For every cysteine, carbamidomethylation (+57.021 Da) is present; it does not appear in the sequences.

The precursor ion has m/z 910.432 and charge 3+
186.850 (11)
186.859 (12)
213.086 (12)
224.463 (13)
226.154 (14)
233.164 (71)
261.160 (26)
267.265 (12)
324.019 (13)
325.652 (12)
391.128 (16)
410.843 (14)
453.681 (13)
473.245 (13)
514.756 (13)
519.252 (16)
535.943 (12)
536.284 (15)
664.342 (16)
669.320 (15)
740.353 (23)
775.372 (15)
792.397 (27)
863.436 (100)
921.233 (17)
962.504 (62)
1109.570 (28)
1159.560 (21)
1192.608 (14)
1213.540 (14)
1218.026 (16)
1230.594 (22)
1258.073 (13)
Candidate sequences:
  FIETPKQDEAANEM[Oxidation]FVAQQNFQK (probable)
Chemical formula: C120H181N31O40S
Matched intensity: 69%
Source protein: Tetratricopeptide TPR_2 repeat protein (Fjoh_0213, A5FNH4)
Position in protein: 80-102
Species: Flavobacterium johnsoniae
Observed mass: 2728.274 Da
Residues whose order the peaks leave open: F1-I2, E3-A10, N12-M14, N20-K23
Fragment ions: internal-PK (226.154), a2 (233.164), b2 (261.160), internal-NEM[Oxidation] (391.128), b4-18 (473.245), y4-17 (519.252), y4 (536.284), y5 (664.342), internal-PKQDEA (669.320), y6-17 (775.372), y6 (792.397), y7 (863.436), y8 (962.504), y9 (1109.570), b10 (1159.560), y10-64 (1192.608), b11 (1230.594)

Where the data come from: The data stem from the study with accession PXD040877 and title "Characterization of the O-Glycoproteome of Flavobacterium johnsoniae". The specimen is from Flavobacterium johnsoniae UW101. Proteolytic enzyme: trypsin. The measurements were made on Orbitrap Fusion Lumos.